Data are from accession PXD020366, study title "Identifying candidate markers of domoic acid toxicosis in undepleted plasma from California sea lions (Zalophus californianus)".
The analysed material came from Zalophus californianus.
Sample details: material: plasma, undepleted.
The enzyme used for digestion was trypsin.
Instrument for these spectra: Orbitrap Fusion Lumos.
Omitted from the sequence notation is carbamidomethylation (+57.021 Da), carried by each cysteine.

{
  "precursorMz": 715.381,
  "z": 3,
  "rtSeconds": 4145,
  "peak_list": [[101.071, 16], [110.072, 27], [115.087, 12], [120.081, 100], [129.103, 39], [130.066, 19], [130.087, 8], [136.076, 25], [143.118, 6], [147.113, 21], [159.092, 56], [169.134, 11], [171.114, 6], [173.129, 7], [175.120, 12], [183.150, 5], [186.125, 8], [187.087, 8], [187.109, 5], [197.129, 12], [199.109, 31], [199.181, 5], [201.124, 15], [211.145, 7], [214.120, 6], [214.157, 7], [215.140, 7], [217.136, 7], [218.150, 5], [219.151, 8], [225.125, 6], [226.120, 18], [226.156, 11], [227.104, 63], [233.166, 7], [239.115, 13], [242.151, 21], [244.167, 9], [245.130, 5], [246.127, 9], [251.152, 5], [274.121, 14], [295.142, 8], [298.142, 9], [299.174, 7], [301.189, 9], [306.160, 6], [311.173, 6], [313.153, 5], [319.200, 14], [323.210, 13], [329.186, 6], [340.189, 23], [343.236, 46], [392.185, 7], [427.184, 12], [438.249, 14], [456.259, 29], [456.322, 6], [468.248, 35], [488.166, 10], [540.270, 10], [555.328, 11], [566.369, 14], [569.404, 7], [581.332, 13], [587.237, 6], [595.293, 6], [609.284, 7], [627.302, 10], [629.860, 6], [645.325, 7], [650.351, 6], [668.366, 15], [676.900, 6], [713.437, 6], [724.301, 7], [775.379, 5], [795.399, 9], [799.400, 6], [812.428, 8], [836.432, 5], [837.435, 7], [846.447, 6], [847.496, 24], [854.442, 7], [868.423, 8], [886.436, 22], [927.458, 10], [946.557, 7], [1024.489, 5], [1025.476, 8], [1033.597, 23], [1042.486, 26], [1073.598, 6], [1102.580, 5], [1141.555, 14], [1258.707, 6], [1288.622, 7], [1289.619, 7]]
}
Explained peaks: y1 +K at 147.113, y3 +PV at 343.236, y4 +L at 456.322, y5 +L at 569.404, y7 +YD at 847.496, y8 +V at 946.557, y9 +S at 1033.597, y10 2+ +Q at 581.332, y11 +P at 1258.707, y11 2+ at 629.860, b7 at 799.400, b8 +S at 886.436, y1-H2O at 129.103, y1-NH3 at 130.087, b8-H2O at 868.423, immonium Q at 101.071, immonium Y at 136.076
Best match: MKPEAELSPQSVYDLLPVK
Probability correct: 99%
Modified residues: none | Explained intensity: 22% | Bonds covered: 10 of 18 | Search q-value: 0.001 | Protein match: Pregnancy zone protein-like isoform X1 (LOC113922136, A0A6J2D000) | Position in protein: 605-623 | Species: Zalophus californianus | Specificity: one end was not made by the enzyme